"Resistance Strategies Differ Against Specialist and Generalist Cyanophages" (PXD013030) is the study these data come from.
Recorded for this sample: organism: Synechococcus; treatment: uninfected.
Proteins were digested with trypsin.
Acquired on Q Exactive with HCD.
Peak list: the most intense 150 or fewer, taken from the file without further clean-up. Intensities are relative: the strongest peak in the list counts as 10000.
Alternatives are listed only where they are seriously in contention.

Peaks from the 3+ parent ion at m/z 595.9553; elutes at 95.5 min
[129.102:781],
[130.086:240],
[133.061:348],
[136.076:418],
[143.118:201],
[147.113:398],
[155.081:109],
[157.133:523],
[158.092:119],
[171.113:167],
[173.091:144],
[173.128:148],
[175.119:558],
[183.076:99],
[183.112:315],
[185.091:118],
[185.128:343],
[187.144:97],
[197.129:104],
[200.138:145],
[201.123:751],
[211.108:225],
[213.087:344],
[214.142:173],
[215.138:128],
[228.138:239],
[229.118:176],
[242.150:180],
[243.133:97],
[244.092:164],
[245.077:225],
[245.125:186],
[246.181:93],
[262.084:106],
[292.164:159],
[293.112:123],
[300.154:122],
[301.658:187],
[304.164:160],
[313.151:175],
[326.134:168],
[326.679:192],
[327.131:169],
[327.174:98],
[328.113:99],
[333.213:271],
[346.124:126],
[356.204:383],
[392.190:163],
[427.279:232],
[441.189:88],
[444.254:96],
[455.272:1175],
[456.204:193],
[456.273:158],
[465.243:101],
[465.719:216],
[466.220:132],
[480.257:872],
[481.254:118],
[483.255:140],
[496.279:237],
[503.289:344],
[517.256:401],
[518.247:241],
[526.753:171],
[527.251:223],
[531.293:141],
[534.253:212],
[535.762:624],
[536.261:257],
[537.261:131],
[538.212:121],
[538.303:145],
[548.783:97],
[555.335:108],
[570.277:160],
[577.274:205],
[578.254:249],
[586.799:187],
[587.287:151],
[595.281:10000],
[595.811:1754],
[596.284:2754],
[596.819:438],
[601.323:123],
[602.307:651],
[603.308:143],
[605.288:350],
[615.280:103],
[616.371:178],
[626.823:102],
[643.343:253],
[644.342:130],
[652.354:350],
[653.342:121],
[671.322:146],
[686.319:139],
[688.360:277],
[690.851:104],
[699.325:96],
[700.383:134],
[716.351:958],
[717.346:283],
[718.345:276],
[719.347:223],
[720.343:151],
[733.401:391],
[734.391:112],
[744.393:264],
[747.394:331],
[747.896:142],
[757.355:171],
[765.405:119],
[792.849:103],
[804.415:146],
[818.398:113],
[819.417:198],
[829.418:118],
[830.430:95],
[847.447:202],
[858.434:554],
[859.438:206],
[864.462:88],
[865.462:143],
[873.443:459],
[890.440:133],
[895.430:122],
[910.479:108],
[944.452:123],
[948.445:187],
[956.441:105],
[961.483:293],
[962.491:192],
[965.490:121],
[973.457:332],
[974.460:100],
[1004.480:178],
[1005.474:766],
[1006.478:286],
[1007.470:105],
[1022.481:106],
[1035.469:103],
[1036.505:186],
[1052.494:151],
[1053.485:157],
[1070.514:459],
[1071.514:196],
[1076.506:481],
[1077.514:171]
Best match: RQAVM(ox)NPDNTFYSVK, 0.99
Monoisotopic mass: 1784.8516 Da
Precursor mass error: -4.2 ppm
Bond coverage: 12 of 14
Neutral mass: 1784.844 Da
Residues whose order the peaks leave open: R1-A3
Assignments: y1 147.113; y2 246.181; y3 333.213; y4 496.279; y5 643.343; y6 744.393; y7 858.434; y8 973.457; y9 1070.514; y9^2+ 535.762; b3 356.204; b4 455.272; b4^2+ 228.138; b5 602.307; b5^2+ 301.658; b6 716.351; y1-H2O 129.102; y1-NH3 130.086; y8-NH3 956.441; y9-H2O 1052.494; y9-NH3 1053.485; y9-H2O^2+ 526.753; y9-NH3^2+ 527.251; b6-CH4SO 652.354; b6-NH3 699.325; b8-NH3^2+ 456.204; a4 427.279; a6 688.360; int. NPD 327.131; imm Y 136.076; b4 iso1 456.273; y9^2+ iso1 536.261; b5 iso1 603.308; y5 iso1 644.342; y7 iso1 859.438; y8 iso1 974.460; y9 iso1 1071.514